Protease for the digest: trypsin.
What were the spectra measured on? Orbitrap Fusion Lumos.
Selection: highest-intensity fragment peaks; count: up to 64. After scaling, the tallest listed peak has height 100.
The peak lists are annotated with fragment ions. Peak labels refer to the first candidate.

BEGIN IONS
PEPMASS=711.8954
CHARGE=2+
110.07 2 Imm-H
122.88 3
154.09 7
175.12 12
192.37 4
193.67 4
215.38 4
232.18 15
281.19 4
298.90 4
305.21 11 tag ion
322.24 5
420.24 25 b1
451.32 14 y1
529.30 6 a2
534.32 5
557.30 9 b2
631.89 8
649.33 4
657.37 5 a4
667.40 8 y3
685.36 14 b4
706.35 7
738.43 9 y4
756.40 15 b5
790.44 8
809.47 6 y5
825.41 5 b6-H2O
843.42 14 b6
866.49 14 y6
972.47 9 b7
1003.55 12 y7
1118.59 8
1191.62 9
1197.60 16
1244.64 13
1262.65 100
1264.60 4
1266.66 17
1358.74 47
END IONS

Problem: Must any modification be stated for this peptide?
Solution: Yes. On the peptide: a TMTpro tag on the N-terminus and a TMTpro tag on K8.

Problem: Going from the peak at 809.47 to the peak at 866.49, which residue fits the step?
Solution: The gap amounts to 57.02; the matching residue is glycine (G) at residue mass 57.02.

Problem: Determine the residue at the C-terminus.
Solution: That is lysine (K).

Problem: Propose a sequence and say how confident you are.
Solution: [+304.2071]-DHGAASEK[+304.2071] [99%]

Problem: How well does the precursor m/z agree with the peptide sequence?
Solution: With a calculated m/z of 711.8953, the error comes to +0.2 ppm.

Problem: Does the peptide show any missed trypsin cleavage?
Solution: None.